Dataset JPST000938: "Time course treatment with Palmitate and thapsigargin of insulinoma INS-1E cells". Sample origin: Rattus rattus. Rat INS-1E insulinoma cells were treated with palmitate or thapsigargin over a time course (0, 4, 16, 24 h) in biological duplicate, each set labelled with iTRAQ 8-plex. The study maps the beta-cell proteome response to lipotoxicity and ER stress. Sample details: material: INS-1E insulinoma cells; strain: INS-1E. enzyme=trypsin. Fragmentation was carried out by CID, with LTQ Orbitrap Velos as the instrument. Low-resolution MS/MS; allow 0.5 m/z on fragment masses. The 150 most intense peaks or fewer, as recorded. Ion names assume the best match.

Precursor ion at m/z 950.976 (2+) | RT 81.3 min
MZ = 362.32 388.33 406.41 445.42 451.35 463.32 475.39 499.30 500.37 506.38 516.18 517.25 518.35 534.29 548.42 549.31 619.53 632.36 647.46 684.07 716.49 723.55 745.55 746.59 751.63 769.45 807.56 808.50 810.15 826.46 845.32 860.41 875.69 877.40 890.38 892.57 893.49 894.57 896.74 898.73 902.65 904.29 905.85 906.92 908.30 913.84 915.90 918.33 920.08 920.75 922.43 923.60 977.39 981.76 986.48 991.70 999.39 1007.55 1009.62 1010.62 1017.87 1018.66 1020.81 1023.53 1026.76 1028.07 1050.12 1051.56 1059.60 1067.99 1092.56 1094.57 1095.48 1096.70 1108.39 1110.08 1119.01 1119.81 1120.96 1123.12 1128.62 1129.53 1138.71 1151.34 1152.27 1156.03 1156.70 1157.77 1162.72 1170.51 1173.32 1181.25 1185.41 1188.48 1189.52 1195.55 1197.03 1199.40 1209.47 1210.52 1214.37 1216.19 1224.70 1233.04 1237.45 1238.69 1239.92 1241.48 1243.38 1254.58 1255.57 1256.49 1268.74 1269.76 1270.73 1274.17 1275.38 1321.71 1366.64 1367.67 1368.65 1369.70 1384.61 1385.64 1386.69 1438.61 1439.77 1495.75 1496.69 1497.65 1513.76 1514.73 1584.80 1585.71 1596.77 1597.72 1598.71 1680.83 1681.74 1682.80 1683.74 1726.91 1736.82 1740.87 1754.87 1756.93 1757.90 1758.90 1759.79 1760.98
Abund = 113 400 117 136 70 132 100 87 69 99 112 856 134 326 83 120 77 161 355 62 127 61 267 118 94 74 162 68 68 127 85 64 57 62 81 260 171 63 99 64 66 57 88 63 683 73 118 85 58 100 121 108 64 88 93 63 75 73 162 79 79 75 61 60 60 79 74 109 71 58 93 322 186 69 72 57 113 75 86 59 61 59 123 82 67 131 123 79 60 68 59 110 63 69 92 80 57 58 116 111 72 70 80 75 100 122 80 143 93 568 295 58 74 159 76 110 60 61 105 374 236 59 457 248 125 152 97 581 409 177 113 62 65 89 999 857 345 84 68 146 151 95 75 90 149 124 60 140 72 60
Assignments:
388.33  y4
406.41  b1
445.42  b2-H2O
463.32  b2
499.30  y5-H2O
506.38  a3
517.25  y5
518.35  y5 13C
534.29  b3
619.53  a4
632.36  y6
647.46  b4
745.55  y7
746.59  y7 13C
807.56  b5
808.50  b5 13C
892.57  y8
893.49  y8 13C
991.70  b6-H2O
1009.62  b6
1010.62  b6 13C
1094.57  y9
1095.48  y9 13C
1128.62  a7
1138.71  b7-H2O
1156.70  b7
1157.77  b7 13C
1254.58  y10
1255.57  y10 13C
1269.76  b8
1270.73  b8 13C
1366.64  b9-H2O
1367.67  y11
1368.65  y11 13C
1384.61  b9
1385.64  b9 13C
1438.61  y12
1439.77  y12 13C
1495.75  y13
1496.69  y13 13C
1513.76  b10
1514.73  b10 13C
1584.80  b11
1726.91  b13
Best hit: [+304.2054]-TGALC[+57.0215]W[+15.9949]FLDEAAAR [90%]
Mods: an iTRAQ 8-plex tag on the N-terminus, carbamidomethylation on C5 and oxidation on W6
Molecular formula: C77[13C]7H129N22[15N]O25S
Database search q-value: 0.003
Residues whose order the peaks leave open: none